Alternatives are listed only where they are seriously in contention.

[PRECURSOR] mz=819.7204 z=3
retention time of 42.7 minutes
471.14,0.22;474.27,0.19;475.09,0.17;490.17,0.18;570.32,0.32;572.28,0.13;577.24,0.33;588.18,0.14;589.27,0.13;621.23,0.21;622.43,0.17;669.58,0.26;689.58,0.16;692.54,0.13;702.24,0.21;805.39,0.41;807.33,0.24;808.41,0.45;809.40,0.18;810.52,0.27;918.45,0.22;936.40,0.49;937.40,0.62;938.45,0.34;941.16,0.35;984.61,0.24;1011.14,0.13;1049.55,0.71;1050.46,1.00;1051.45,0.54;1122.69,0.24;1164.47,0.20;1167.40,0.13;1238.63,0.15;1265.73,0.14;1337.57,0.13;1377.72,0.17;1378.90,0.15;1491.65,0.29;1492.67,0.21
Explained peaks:
m/z 490.17: y4
m/z 577.24: y5 +S
m/z 805.39: y7 +DL
m/z 918.45: y8 +I
m/z 1122.69: y20++
m/z 1167.40: b10
m/z 1238.63: b11 +A
m/z 1337.57: b12 +V
m/z 669.58: b12++
m/z 941.16: b17++
m/z 984.61: b18++ +S
m/z 621.23: b5-NH3
m/z 1011.14: b19-H2O++
Interpretation: NVNFYDTIEAAVDSIDLSAEDR
Match confidence: probable
Molecular formula: C105H161N27O41
Calculated mass: 2456.1343 Da
Precursor mass error: +2.1 ppm
Share of listed intensity explained: 27%
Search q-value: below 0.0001
Neutral mass: 2456.139 Da
Residues the ladder does not order: N1-V2, N3-A10, D13-S14, D16-L17, A19-R22

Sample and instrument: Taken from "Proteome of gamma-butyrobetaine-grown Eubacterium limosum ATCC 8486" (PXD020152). Species sampled: Eubacterium limosum. Digestion of the proteins employed trypsin. Spectra from Orbitrap Fusion. Fragment tolerance: 0.5 m/z.